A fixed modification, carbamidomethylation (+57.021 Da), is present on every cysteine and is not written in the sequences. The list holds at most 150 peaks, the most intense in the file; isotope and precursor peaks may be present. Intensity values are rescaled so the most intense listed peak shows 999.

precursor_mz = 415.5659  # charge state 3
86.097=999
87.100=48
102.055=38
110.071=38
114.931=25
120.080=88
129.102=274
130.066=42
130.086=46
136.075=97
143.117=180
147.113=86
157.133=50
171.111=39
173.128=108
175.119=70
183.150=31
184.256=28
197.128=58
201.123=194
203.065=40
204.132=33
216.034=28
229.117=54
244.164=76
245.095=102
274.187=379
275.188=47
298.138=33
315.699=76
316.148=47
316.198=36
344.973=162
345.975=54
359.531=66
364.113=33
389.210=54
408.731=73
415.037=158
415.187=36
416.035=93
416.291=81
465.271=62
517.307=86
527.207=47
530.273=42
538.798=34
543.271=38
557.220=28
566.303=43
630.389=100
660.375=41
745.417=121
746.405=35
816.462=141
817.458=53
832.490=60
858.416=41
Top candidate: LSDIADIKDVR (prob. 0.99)
PTMs: none; Chemical formula: C53H93N15O19; Source protein: Transporter involved in surfactin self-resistance (BATR1942_00890, A0ABM5LTE9); Protein positions: 292-302; Order taken from the database: none
Peaks accounted for: 175.119 [y1] | 274.187 [y2] | 389.210 [y3] | 517.307 [y4] | 630.389 [y5] | 315.699 [y5++] | 745.417 [y6] | 816.462 [y7] | 408.731 [y7++] | 465.271 [y8++] | 566.303 [y10++] | 201.123 [b2] | 316.148 [b3] | 298.138 [b3-H2O] | 173.128 [a2] | 203.065 [int. SD] | 229.117 [int. DI] | 86.097 [Imm-L/I] | 87.100 [Imm-L/I 13C] | 275.188 [y2 13C] | 316.198 [y5++ 13C] | 817.458 [y7 13C]

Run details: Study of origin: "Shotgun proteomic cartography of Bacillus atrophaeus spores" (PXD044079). The biological source of the sample is Bacillus atrophaeus ATCC 9372. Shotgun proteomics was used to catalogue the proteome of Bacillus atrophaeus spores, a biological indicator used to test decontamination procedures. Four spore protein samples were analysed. The sample: strain: ATCC 9372; material: spores; extract: SDS-PAGE single band, trypsin digest. The digest was prepared with trypsin. Note that the instrument was Q Exactive HF.